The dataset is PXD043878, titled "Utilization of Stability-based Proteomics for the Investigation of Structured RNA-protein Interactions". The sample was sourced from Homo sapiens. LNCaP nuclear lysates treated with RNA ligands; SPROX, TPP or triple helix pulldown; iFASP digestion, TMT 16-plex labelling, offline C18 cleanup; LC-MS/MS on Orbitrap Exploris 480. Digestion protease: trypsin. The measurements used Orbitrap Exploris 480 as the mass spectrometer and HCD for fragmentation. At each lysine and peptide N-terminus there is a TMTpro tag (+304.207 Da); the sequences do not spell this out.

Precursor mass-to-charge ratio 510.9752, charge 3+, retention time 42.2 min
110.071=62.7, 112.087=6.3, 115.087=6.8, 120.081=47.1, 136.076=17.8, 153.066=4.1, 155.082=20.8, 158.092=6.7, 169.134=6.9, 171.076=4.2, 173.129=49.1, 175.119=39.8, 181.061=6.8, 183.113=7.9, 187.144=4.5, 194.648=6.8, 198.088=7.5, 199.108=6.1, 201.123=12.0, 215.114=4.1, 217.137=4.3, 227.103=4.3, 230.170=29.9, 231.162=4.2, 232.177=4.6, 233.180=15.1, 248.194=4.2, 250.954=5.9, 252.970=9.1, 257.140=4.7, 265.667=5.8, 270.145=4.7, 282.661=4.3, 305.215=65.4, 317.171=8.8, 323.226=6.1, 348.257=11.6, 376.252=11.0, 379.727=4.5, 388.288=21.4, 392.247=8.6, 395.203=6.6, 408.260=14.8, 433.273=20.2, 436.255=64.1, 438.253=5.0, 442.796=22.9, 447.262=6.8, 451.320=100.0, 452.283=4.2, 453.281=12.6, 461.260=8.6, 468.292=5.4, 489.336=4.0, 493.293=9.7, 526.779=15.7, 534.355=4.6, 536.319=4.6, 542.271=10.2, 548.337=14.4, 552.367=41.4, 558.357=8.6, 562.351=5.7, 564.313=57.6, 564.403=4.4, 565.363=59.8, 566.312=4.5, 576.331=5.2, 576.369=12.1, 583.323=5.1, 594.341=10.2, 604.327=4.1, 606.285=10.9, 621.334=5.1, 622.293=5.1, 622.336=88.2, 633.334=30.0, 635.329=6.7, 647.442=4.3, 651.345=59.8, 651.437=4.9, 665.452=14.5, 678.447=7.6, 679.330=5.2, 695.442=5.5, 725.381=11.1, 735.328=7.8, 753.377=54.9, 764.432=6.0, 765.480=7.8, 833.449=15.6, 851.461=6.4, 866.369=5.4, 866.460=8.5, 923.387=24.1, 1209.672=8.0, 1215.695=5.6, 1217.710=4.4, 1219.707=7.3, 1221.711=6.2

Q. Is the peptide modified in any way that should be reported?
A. No, nothing to report.

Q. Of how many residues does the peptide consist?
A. The peptide is 8 residues long.

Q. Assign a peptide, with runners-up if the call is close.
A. STEMILTK
P(correct): 99%
Close rivals: none

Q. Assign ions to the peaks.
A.
305.215  tag ion
392.247  b1
451.320  y1
493.293  b2
534.355  y2-18
552.367  y2
594.341  a3
604.327  b3-18
622.336  b3
647.442  y3-18
665.452  y3
725.381  a4
753.377  b4
866.460  b5

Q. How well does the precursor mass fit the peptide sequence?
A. By calculation the m/z is 510.9734, which means an error of +3.5 ppm.